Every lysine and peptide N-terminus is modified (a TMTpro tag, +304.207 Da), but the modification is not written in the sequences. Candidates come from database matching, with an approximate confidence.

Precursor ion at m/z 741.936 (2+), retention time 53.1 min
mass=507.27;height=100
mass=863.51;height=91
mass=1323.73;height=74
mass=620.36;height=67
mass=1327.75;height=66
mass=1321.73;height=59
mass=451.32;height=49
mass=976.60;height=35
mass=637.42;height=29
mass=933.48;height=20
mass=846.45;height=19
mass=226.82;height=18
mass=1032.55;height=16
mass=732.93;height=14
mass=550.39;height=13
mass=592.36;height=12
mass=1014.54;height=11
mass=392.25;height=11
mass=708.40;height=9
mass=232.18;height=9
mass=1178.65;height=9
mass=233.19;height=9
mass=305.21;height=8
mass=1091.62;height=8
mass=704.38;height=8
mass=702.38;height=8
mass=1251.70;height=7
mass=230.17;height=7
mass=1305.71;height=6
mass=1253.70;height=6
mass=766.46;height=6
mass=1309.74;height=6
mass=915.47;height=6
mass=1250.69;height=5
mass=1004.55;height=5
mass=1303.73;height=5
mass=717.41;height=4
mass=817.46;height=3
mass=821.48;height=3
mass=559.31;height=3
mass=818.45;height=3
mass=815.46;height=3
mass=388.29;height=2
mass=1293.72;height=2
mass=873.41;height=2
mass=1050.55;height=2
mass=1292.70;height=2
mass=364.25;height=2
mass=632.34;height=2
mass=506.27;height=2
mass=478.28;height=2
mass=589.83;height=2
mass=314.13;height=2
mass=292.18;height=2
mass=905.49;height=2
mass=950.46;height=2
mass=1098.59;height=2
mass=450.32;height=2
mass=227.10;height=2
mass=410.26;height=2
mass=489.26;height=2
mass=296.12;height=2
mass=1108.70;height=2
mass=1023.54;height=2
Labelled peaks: 227.10 = int. PE, 296.12 = int. PES-H2O, 305.21 = cleaved tag, 314.13 = int. PES, 364.25 = a1, 392.25 = b1, 451.32 = y1, 489.26 = b2-H2O, 507.27 = b2, 550.39 = y2, 592.36 = a3, 620.36 = b3, 637.42 = y3, 717.41 = b4, 732.93 = precursor-H2O(2+), 766.46 = y4, 818.45 = a5, 846.45 = b5, 863.51 = y5, 905.49 = a6, 915.47 = b6-H2O, 933.48 = b6, 976.60 = y6, 1004.55 = a7, 1014.54 = b7-H2O, 1032.55 = b7, 1091.62 = y7
First choice: SDLPESVK (prob. 99%)
Neutral mass: 1481.857 Da
Residues the ladder does not order: none

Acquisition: The proteins underwent trypsin digestion. Instrument of acquisition: Orbitrap Fusion Lumos.